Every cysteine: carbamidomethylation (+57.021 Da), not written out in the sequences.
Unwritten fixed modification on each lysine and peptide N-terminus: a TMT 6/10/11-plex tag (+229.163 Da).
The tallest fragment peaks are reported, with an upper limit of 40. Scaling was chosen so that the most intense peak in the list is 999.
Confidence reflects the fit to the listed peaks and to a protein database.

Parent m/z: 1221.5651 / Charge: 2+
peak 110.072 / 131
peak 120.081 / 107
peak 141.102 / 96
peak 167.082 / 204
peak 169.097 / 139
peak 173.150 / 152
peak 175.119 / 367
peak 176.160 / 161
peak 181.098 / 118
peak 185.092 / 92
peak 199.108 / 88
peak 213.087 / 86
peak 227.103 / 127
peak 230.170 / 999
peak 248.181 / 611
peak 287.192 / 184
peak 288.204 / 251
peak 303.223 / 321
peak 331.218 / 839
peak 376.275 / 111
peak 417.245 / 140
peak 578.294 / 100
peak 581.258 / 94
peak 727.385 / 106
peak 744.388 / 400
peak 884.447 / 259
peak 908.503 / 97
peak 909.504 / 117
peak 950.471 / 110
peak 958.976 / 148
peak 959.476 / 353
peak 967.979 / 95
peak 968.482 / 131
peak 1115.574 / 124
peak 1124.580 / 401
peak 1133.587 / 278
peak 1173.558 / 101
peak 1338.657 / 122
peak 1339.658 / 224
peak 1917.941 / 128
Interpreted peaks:
m/z 175.119: y1
m/z 288.204: y2
m/z 417.245: y3
m/z 744.388: y6
m/z 331.218: b1
m/z 884.447: y8-H3PO4
m/z 1338.657: y12-H3PO4
m/z 908.503: b7-H3PO4
m/z 303.223: a1
m/z 230.170: intact tag
Proposed peptide: TPPSNLS(+79.97)PIEDAS(+79.97)PTEELR (confidence 55%); alternatively TPPS(+79.97)NLSPIEDAS(+79.97)PTEELR (confidence 30%)

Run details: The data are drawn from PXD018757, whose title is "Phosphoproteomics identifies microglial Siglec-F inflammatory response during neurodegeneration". Sample species: Mus musculus. The sample: method: TMT labelled, phosphopeptide enrichment, LC-MS/MS. The peptides come from proteins digested with trypsin. The experiment used HCD for fragmentation.